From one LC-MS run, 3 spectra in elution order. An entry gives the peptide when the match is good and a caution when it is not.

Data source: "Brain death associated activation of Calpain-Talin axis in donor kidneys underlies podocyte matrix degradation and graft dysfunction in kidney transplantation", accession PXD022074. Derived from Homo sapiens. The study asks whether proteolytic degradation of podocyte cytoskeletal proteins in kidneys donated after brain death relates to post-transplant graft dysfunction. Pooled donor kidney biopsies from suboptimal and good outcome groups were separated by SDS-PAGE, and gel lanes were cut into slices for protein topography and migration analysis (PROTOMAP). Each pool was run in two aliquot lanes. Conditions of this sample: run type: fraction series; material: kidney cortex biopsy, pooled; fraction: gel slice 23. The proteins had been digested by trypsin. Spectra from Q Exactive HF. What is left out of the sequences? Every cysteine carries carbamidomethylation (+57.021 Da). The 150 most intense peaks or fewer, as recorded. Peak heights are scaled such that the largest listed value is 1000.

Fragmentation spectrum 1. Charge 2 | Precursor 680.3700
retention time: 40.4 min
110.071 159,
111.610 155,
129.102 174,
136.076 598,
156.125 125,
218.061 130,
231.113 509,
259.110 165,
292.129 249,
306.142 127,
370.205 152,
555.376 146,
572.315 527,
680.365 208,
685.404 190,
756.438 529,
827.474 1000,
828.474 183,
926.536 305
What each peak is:
- Y immonium, 136.076
- int. YQ, 292.129
- b3, 306.142
- y7-NH3++, 370.205
- y5, 572.315
- y6, 685.404
- y7, 756.438
- y8, 827.474
- y8 isotope, 828.474
- y9, 926.536
Proposed sequence: AAYQVAALPKGS[Formyl]R
Probability correct: 60%
Other candidates: AAYQVAALPK[Formyl]GSR [30%]
The peaks do not settle the modification site.
Protein: 2-iminobutanoate/2-iminopropanoate deaminase (RIDA, P52758)

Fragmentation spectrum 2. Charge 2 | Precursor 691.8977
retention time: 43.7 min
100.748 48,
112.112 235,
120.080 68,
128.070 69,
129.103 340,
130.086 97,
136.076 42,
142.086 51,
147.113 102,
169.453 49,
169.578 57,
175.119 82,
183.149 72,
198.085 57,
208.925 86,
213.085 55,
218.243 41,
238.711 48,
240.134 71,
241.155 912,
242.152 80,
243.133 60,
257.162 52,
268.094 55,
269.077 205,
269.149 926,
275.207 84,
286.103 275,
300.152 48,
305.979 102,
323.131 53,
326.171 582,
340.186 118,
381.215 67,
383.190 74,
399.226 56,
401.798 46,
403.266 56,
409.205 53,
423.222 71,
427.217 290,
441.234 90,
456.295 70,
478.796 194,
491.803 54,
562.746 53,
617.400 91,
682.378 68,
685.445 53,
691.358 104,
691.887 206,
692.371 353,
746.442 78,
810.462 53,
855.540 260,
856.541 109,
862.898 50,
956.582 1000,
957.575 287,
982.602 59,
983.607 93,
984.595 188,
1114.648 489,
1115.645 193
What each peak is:
- a1, 112.112
- y1-H2O, 129.103
- y1-NH3, 130.086
- y1, 147.113
- a2, 241.155
- int. IQ, 242.152
- int. LE, 243.133
- int. QK, 257.162
- b2, 269.149
- y2, 275.207
- b3, 326.171
- int. PLE, 340.186
- a4, 399.226
- y3, 403.266
- b4-H2O, 409.205
- b4, 427.217
- int. TPLE, 441.234
- y8++, 478.796
- y5, 617.400
- int. PLETIQ, 682.378
- y6, 746.442
- y8, 956.582
- y10, 1114.648
- y10 isotope, 1115.645
Proposed sequence: [Delta:H(2)C(2)]-IEGTPLETIQKK
Probability correct: 85%
Other candidates: another sequence or form [15%]
PTMs: an acetaldehyde adduct on the N-terminus; Precursor mass error: -0.6 ppm; Explained intensity: 62%; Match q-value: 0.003; Protein: NADH dehydrogenase [ubiquinone] 1 beta subcomplex subunit 3 (NDUFB3, O43676); Order not shown by the fragments: I1-E2, P5-L6, T8-I9

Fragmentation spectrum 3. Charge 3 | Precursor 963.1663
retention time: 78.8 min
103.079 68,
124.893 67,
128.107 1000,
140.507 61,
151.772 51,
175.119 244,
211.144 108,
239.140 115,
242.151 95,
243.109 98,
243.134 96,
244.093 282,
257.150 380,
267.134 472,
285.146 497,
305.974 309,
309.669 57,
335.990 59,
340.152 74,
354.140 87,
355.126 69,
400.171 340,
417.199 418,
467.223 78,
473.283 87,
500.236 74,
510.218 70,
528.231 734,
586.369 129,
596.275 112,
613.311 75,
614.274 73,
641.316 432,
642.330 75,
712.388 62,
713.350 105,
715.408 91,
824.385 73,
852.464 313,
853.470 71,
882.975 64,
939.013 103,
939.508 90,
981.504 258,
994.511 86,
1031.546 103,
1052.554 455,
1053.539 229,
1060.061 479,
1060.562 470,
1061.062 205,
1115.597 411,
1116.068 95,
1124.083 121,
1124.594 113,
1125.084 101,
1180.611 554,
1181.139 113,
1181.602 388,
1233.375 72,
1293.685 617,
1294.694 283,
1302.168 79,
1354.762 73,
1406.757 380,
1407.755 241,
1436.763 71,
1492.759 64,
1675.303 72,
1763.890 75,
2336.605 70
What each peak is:
- a1, 128.107
- y1, 175.119
- int. QL, 242.151
- int. QGG, 243.109
- int. LE, 243.134
- int. DQ, 244.093
- a2, 257.150
- b2-H2O, 267.134
- b2, 285.146
- b3, 400.171
- y4, 473.283
- a4, 500.236
- b4-H2O, 510.218
- b4, 528.231
- y5, 586.369
- b5, 641.316
- y6, 715.408
- y7, 852.464
- y7 isotope, 853.470
- y16++, 939.013
- y16++ isotope, 939.508
- y8, 981.504
- y17-NH3++, 994.511
- y18++, 1031.546
- y9, 1052.554
- y19++, 1060.061
- y19++ isotope, 1060.562
- y19++ 2nd isotope, 1061.062
- y20-NH3++, 1115.597
- y20++, 1124.083
- y20++ isotope, 1124.594
- y10, 1180.611
- y11, 1293.685
- y11 isotope, 1294.694
- y23++, 1302.168
- y12, 1406.757
- y12 isotope, 1407.755
Proposed sequence: [Acetyl]-LEDQLQGGQLEEVILQAEHELNLAR
Probability correct: 85%
Other candidates: another sequence or form [15%]
PTMs: acetylation on the N-terminus; Precursor mass error: +1.6 ppm; Explained intensity: 74%; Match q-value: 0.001; Protein: NADH dehydrogenase [ubiquinone] 1 alpha subcomplex subunit 5 (NDUFA5, Q16718); Order not shown by the fragments: L1-E2, G8-Q9, L10-V13, N22-A24